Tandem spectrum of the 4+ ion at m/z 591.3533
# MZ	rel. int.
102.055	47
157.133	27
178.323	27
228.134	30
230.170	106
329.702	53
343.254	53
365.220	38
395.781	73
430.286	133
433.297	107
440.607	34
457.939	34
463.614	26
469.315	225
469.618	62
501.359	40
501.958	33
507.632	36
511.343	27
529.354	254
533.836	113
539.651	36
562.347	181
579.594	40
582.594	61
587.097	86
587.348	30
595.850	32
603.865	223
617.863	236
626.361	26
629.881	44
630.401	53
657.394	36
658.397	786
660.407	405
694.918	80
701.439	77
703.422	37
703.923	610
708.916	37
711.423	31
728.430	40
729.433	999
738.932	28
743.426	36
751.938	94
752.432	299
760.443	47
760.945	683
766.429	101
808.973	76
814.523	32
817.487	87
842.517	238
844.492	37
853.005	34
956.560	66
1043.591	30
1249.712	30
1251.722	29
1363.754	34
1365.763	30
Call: [TMT6plex]-LSVEALNSLT[Dehydrated]GEFK[TMT6plex]GK[TMT6plex] - 90%
Modified residues: a TMT 6/10/11-plex tag on the N-terminus, dehydration on T10, a TMT 6/10/11-plex tag on K14 and a TMT 6/10/11-plex tag on K16
Molecular formula: C99[13C]12H183N22[15N]3O30
Calculated mass: 2361.3876 Da
Mass error: -1.5 ppm
Explained intensity: 85%
Protein: Creatine kinase M-type (Ckm, P07310)
Protein positions: 157-172
Organism: Mus musculus
Measured neutral mass: 2361.384 Da
Order not fixed by the main ion series: G15-K16
Ion assignments: 102.055 imm(E); 228.134 internal LN; 230.170 tag ion; 343.254 b1+; 395.781 y3++; 430.286 b2+; 433.297 y2+; 440.607 y8+++; 469.315 y4++; 469.618 y9+++; 501.359 a3+; 507.632 y10+++; 511.343 b3-H2O+; 529.354 b3+; 533.836 y5++; 562.347 y6++; 587.097 prec-NH3++++; 587.348 prec-NH3++++ M+1; 603.865 y7++; 630.401 a4+; 658.397 b4+; 660.407 y8++; 694.918 y9-H2O++; 701.439 a5+; 703.923 y9++; 711.423 b5-H2O+; 729.433 b5+; 751.938 y10-H2O++; 752.432 y10-NH3++; 760.945 y10++; 808.973 y11-NH3++; 814.523 a6+; 817.487 y11++; 842.517 b6+; 844.492 y12-NH3++; 853.005 y12++; 956.560 b7+; 1043.591 b8+

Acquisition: Organism of origin: Mus musculus. Tissue proteins extracted, trypsin digested, TMT 10-plex labeled and pooled; acetyl-lysine immunoaffinity enrichment, then TiO2 phosphopeptide enrichment of flow-through; 2D nanoLC-MS/MS on Dionex UltiMate 3000 with Orbitrap Fusion Lumos, MS2 quantification. Sample details: strain: C57BL/6J; material: quadriceps muscle; extract: TiO2 phosphopeptide enrichment (acetyl-lysine flow-through); sex: female; mixed groups: young, aged, aged + Corylin, pooled reference. Digestion enzyme: trypsin. Acquired on Orbitrap Fusion Lumos.